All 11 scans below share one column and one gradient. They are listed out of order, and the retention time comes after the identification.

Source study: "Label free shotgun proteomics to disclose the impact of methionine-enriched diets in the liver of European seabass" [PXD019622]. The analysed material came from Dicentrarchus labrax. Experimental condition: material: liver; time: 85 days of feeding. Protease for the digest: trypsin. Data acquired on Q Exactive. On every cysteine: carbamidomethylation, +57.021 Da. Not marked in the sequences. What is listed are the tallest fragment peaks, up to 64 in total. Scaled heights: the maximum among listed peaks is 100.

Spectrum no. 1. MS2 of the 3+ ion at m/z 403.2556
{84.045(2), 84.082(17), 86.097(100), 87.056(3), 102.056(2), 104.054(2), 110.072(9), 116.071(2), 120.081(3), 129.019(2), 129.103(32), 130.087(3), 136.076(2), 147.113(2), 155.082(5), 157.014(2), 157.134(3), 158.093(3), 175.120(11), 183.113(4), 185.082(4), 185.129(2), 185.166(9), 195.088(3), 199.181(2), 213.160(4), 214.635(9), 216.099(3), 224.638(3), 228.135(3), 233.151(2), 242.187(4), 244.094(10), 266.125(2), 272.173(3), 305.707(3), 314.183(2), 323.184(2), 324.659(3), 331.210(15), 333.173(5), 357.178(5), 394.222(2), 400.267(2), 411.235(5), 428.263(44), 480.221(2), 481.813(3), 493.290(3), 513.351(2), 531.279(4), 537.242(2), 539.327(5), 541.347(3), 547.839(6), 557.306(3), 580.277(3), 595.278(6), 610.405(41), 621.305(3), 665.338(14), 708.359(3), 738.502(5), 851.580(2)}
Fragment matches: [(175.12, "y1"), (272.17, "y2"), (400.27, "y3"), (513.35, "y4"), (610.41, "y5"), (305.71, "y5²⁺"), (738.50, "y6"), (851.58, "y7"), (547.84, "y9²⁺"), (228.14, "b2"), (357.18, "b3"), (158.09, "y1-NH3"), (481.81, "y8-H2O²⁺"), (539.33, "y9-NH3²⁺"), (216.10, "int(NE-CO)"), (242.19, "int(LK)"), (244.09, "int(NE)"), (84.05, "E-H2O immonium"), (84.08, "K-NH3 immonium"), (86.10, "L/I immonium"), (87.06, "N immonium"), (102.06, "E immonium")]
Shortlist:
1. INELKPLKPR - very strong, 99%
Looks chimeric with: KGHAVGDIPGVR [z=3] - b3 323.18, y3 331.21, b4 394.22, y4 428.26, b5 493.29, y5 541.35, b7 665.34
Eluted at 22.6 min

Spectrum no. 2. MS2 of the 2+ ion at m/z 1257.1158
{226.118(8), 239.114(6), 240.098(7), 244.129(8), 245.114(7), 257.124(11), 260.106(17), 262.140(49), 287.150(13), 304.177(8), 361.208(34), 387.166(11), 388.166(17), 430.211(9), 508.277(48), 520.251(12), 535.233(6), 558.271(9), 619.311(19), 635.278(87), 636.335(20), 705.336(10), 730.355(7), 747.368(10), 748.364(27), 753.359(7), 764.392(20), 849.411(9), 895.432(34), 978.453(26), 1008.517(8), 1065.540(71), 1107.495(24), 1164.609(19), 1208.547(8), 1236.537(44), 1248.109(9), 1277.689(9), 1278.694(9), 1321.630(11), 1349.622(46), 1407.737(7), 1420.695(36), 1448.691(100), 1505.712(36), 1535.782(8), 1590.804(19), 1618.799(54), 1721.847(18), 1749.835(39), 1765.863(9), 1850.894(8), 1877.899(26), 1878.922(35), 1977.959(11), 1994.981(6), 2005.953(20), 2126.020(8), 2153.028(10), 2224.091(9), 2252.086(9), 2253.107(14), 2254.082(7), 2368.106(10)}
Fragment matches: [(262.14, "y2"), (361.21, "y3"), (508.28, "y4"), (636.34, "y5"), (764.39, "y6"), (895.43, "y7"), (1008.52, "y8"), (1065.54, "y9"), (1164.61, "y10"), (1277.69, "y11"), (1535.78, "y13"), (1765.86, "y15"), (304.18, "b2"), (520.25, "b4"), (635.28, "b5"), (748.36, "b6"), (849.41, "b7"), (978.45, "b8"), (1107.50, "b9"), (1236.54, "b10"), (1349.62, "b11"), (1448.69, "b12"), (1505.71, "b13"), (753.36, "b13²⁺"), (1618.80, "b14"), (1749.84, "b15"), (1877.90, "b16"), (2005.95, "b17"), (2153.03, "b18"), (2252.09, "b19"), (244.13, "y2-H2O"), (245.11, "y2-NH3"), (619.31, "y5-NH3"), (747.37, "y6-NH3"), (287.15, "b2-NH3"), (730.36, "b6-H2O"), (1208.55, "a10"), (1321.63, "a11"), (1420.70, "a12"), (1590.80, "a14"), (1721.85, "a15"), (1977.96, "a17"), (2224.09, "a19"), (1248.11, "p-H2O²⁺"), (257.12, "int(QQ)"), (260.11, "int(MQ)"), (388.17, "int(MQQ)"), (430.21, "int(GLMQ)"), (535.23, "int(MQQF)"), (1278.69, "y11 isotope"), (2253.11, "b19 isotope")]
Shortlist:
1. FRSEDITEEELVGLMQQFVDK - very strong, 99%
Eluted at 145.8 min

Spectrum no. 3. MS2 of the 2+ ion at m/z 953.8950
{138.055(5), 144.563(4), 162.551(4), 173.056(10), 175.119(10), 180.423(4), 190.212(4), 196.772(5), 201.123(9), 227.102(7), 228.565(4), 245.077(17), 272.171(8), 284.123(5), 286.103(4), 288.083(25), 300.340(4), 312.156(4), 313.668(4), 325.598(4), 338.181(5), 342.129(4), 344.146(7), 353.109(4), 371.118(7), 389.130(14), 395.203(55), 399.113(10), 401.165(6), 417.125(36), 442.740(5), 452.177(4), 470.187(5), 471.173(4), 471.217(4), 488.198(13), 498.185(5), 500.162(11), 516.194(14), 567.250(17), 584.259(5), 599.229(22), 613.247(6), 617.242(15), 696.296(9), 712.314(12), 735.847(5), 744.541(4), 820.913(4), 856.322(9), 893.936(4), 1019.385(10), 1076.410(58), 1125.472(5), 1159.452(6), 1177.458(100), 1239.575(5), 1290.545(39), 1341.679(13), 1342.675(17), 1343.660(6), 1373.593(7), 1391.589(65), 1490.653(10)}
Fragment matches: [(175.12, "y1"), (338.18, "y2"), (395.20, "y3"), (567.25, "y5"), (696.30, "y6"), (856.32, "y7"), (1019.39, "y8"), (1076.41, "y9"), (1177.46, "y10"), (1290.55, "y11"), (1391.59, "y12"), (1490.65, "y13"), (173.06, "b2"), (288.08, "b3"), (417.13, "b4"), (516.19, "b5"), (617.24, "b6"), (1159.45, "y10-H2O"), (399.11, "b4-H2O"), (498.19, "b5-H2O"), (599.23, "b6-H2O"), (712.31, "b7-H2O"), (389.13, "a4"), (488.20, "a5"), (201.12, "int(VT)"), (245.08, "int(DE)"), (344.15, "int(DEV)"), (401.17, "int(GDEV)")]
Shortlist:
1. DGDEVTITGYCEGDGYR - very strong, 99%
Eluted at 85.4 min

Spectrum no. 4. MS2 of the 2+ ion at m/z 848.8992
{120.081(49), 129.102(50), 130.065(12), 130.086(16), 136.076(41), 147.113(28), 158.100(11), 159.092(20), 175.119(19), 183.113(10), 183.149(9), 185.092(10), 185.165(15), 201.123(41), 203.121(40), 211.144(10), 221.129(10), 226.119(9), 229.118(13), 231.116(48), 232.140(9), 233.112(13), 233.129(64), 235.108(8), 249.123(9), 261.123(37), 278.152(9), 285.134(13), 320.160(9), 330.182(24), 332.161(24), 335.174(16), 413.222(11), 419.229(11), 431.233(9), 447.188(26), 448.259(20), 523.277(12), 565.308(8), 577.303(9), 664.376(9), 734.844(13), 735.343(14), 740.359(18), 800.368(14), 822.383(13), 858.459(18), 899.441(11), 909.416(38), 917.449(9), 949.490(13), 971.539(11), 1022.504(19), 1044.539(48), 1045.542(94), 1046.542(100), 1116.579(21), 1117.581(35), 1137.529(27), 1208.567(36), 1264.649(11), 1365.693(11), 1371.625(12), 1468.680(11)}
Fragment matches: [(147.11, "y1"), (278.15, "y2"), (335.17, "y3"), (448.26, "y4"), (577.30, "y5"), (822.38, "y7"), (909.42, "y8"), (1022.50, "y9"), (1137.53, "y10"), (1208.57, "y11"), (1371.63, "y12"), (1468.68, "y13"), (734.84, "y13²⁺"), (229.12, "b2"), (129.10, "y1-H2O"), (130.09, "y1-NH3"), (261.12, "y2-NH3"), (431.23, "y4-NH3"), (201.12, "a2"), (332.16, "int(PYA)"), (447.19, "int(PYAD)"), (136.08, "Y immonium"), (735.34, "y13²⁺ isotope")]
Shortlist:
1. EVPYADLSNMEIGMK - very strong, 99%
Eluted at 110.6 min

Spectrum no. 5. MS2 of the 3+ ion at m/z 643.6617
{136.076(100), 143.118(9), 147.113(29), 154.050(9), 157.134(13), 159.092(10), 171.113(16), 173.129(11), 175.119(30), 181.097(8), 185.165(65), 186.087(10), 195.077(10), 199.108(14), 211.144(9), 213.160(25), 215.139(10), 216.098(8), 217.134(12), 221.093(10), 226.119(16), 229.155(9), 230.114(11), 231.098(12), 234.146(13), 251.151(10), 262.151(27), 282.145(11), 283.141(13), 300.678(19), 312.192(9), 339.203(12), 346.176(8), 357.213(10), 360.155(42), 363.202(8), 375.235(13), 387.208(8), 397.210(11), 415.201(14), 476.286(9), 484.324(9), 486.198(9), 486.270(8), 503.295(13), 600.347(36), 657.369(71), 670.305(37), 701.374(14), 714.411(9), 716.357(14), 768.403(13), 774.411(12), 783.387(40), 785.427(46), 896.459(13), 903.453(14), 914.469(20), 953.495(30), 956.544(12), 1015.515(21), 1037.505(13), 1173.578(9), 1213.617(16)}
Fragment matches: [(175.12, "y1"), (262.15, "y2"), (375.24, "y3"), (503.30, "y4"), (600.35, "y5"), (300.68, "y5²⁺"), (657.37, "y6"), (785.43, "y7"), (1213.62, "y11"), (213.16, "b2"), (357.21, "b4"), (716.36, "b7"), (914.47, "b9"), (1015.52, "b10"), (486.27, "y4-NH3"), (768.40, "y7-NH3"), (339.20, "b4-H2O"), (896.46, "b9-H2O"), (185.17, "a2"), (171.11, "int(PT-CO)"), (181.10, "int(PT-H2O)"), (186.09, "int(QG)"), (199.11, "int(PT)"), (226.12, "int(PQ)"), (231.10, "int(TE)"), (283.14, "int(QGP)"), (360.16, "int(PFD)")]
Shortlist:
1. IVGSPFDPTTEQGPQISR - very strong, 99%
Eluted at 84.3 min

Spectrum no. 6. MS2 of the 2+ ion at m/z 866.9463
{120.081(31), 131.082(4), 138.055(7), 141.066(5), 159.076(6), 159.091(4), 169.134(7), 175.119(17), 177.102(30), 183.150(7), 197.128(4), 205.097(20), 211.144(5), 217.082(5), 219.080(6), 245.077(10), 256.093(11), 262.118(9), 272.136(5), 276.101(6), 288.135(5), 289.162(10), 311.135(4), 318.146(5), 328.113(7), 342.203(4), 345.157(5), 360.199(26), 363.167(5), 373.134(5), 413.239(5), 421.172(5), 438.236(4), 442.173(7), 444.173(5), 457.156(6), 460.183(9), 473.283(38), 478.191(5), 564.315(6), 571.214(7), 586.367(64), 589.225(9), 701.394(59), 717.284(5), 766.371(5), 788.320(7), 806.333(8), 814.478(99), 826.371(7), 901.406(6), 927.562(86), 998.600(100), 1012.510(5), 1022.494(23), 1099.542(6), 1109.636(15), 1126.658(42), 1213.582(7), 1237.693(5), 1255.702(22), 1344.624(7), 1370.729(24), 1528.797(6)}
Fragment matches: [(175.12, "y1"), (289.16, "y2"), (360.20, "y3"), (473.28, "y4"), (586.37, "y5"), (701.39, "y6"), (814.48, "y7"), (927.56, "y8"), (998.60, "y9"), (1126.66, "y10"), (1255.70, "y11"), (1370.73, "y12"), (1528.80, "y14"), (205.10, "b2"), (262.12, "b3"), (363.17, "b4"), (478.19, "b5"), (806.33, "b8"), (272.14, "y2-NH3"), (1109.64, "y10-NH3"), (1237.69, "y11-H2O"), (345.16, "b4-H2O"), (460.18, "b5-H2O"), (589.23, "b6-H2O"), (717.28, "b7-H2O"), (788.32, "b8-H2O"), (901.41, "b9-H2O"), (177.10, "a2"), (131.08, "int(GT-CO)"), (141.07, "int(GT-H2O)"), (159.08, "int(GT)"), (217.08, "int(TD)"), (245.08, "int(DE)"), (342.20, "int(IID)"), (373.13, "int(DEQ)"), (413.24, "int(AIID)"), (421.17, "int(FGTD)"), (444.17, "int(DEQA)"), (120.08, "F immonium")]
Shortlist:
1. GFGTDEQAIIDILANR - very strong, 99%
Eluted at 143.3 min

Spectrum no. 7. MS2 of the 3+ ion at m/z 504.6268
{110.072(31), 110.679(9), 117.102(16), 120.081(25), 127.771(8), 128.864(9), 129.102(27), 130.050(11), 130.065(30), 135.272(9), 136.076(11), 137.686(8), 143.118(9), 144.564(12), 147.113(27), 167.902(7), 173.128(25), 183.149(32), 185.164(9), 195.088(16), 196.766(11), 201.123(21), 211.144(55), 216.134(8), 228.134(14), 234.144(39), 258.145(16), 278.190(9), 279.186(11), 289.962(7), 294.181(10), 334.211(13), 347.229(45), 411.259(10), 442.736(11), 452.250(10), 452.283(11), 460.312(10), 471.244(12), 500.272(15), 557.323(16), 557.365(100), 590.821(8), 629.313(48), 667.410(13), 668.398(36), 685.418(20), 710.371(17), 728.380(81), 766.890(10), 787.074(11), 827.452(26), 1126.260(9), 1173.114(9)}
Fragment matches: [(147.11, "y1"), (234.14, "y2"), (347.23, "y3"), (460.31, "y4"), (557.37, "y5"), (279.19, "y5²⁺"), (685.42, "y6"), (258.15, "b2"), (500.27, "b4"), (629.31, "b5"), (728.38, "b6"), (827.45, "b7"), (129.10, "y1-H2O"), (216.13, "y2-H2O"), (667.41, "y6-H2O"), (668.40, "y6-NH3"), (334.21, "y6-H2O²⁺"), (710.37, "b6-H2O"), (173.13, "int(IS-CO)"), (183.15, "int(PI-CO)"), (201.12, "int(IS)"), (211.14, "int(PI)"), (228.13, "int(VQ)"), (411.26, "int(PIIS)"), (452.28, "int(QPII)"), (471.24, "int(LEEV)")]
Shortlist:
1. KELEEVVQPIISK - very strong, 99%
Eluted at 64.0 min

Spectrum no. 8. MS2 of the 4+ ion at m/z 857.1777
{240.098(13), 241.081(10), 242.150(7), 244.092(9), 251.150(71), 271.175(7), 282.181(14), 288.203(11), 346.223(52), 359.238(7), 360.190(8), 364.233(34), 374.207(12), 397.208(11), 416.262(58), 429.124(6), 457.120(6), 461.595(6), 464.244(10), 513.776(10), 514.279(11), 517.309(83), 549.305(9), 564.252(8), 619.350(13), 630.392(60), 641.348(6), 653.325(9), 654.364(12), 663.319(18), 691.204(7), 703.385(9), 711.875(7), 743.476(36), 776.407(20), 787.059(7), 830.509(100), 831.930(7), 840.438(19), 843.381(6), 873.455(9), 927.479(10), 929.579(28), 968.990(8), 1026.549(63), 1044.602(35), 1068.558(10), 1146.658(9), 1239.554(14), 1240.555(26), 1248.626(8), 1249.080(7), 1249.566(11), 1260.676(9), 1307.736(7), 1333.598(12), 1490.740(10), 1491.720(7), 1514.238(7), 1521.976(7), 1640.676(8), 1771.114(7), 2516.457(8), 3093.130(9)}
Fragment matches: [(288.20, "y2"), (359.24, "y3"), (416.26, "y4"), (517.31, "y5"), (630.39, "y6"), (743.48, "y7"), (830.51, "y8"), (929.58, "y9"), (1044.60, "y10"), (1260.68, "y12"), (1490.74, "y14"), (251.15, "b2"), (364.23, "b3"), (703.39, "b7"), (927.48, "b9"), (464.24, "b9²⁺"), (1026.55, "b10"), (513.78, "b10²⁺"), (654.36, "b13²⁺"), (711.88, "b14²⁺"), (271.18, "y2-NH3"), (346.22, "b3-H2O"), (1240.56, "b23-NH3²⁺"), (1333.60, "b25-NH3²⁺"), (242.15, "int(GAL)"), (244.09, "int(DQ)"), (282.18, "int(PLA)"), (397.21, "int(PLAD)"), (564.25, "int(PGGQSH)"), (653.33, "int(PLADQQ)"), (514.28, "b10²⁺ isotope")]
Shortlist:
1. HLLPGGQSHVPLADQQQEDDDTDVSLITGALR - very strong, 99%
Eluted at 104.3 min

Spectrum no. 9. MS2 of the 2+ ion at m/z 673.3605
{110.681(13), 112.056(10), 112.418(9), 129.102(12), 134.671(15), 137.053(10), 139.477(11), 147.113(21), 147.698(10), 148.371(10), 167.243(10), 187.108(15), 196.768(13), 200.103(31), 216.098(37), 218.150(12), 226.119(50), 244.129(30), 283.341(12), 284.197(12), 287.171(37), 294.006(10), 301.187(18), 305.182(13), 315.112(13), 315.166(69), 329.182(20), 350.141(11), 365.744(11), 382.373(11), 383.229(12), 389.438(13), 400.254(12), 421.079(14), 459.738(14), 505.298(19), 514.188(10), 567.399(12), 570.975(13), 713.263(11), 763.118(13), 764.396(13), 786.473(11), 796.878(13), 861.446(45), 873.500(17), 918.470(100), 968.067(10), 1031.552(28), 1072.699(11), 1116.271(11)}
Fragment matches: [(147.11, "y1"), (218.15, "y2"), (305.18, "y3"), (505.30, "y5"), (764.40, "y7"), (861.45, "y8"), (918.47, "y9"), (459.74, "y9²⁺"), (1031.55, "y10"), (187.11, "b2"), (244.13, "b3"), (315.17, "b4"), (129.10, "y1-H2O"), (287.17, "y3-H2O"), (400.25, "y4-H2O"), (226.12, "b3-H2O"), (216.10, "int(SGA)"), (315.11, "int(GPC)"), (329.18, "int(SGAI)")]
Shortlist:
1. VSGAIGPCVSLSAK - very strong, 99%
Eluted at 59.4 min

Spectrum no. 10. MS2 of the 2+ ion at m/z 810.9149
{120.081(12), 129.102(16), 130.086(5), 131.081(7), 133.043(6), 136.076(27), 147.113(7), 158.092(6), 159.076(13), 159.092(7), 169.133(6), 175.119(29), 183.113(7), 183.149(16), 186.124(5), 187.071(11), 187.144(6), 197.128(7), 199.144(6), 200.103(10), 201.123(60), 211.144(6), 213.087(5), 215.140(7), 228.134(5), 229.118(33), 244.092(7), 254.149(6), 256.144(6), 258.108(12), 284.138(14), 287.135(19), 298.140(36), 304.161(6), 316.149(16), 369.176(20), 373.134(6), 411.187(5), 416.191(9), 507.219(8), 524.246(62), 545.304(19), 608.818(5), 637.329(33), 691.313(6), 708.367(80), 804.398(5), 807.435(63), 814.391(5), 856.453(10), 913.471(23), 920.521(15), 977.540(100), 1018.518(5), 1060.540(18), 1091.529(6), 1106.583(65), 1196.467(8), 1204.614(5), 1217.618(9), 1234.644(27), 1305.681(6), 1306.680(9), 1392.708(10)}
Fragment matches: [(175.12, "y1"), (304.16, "y2"), (524.25, "y4"), (637.33, "y5"), (708.37, "y6"), (807.44, "y7"), (920.52, "y8"), (977.54, "y9"), (1106.58, "y10"), (1234.64, "y11"), (1305.68, "y12"), (1392.71, "y13"), (229.12, "b2"), (316.15, "b3"), (814.39, "b8"), (158.09, "y1-NH3"), (287.14, "y2-NH3"), (507.22, "y4-NH3"), (1217.62, "y11-NH3"), (608.82, "y11-H2O²⁺"), (298.14, "b3-H2O"), (369.18, "b4-H2O"), (201.12, "a2"), (131.08, "int(SA-CO)"), (159.08, "int(SA)"), (187.07, "int(EG)"), (200.10, "int(AQ)"), (258.11, "int(QE)"), (136.08, "Y immonium"), (1306.68, "y12 isotope")]
Shortlist:
1. DLSAQEGLVAIGYER - very strong, 99%
Eluted at 107.2 min

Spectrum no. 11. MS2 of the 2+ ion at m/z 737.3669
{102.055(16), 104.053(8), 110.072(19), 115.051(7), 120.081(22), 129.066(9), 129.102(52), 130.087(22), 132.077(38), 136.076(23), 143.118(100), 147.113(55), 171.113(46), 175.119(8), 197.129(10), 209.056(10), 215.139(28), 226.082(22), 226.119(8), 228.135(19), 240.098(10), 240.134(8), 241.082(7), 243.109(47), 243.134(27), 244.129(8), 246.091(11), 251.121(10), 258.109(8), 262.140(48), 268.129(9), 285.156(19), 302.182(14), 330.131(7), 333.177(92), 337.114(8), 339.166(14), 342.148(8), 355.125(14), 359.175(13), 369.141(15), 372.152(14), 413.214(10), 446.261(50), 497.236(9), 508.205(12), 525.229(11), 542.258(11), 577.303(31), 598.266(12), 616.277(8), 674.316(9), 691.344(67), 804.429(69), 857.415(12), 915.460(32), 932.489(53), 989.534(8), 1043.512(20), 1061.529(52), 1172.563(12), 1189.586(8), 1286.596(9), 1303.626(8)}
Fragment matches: [(147.11, "y1"), (262.14, "y2"), (333.18, "y3"), (446.26, "y4"), (577.30, "y5"), (691.34, "y6"), (804.43, "y7"), (932.49, "y8"), (1061.53, "y9"), (1189.59, "y10"), (1303.63, "y11"), (171.11, "b2"), (285.16, "b3"), (413.21, "b4"), (542.26, "b5"), (129.10, "y1-H2O"), (130.09, "y1-NH3"), (244.13, "y2-H2O"), (674.32, "y6-NH3"), (915.46, "y8-NH3"), (1043.51, "y9-H2O"), (1172.56, "y10-NH3"), (1286.60, "y11-NH3"), (268.13, "b3-NH3"), (525.23, "b5-NH3"), (143.12, "a2"), (228.14, "int(LN)"), (240.10, "int(QE-H2O)"), (243.11, "int(NQ)"), (246.09, "int(NM)"), (258.11, "int(QE)"), (359.18, "int(LNM)"), (372.15, "int(NQE)"), (102.06, "E immonium"), (104.05, "M immonium")]
Shortlist:
1. GLNQEQLNMLADK - strong, 90%
Eluted at 71.8 min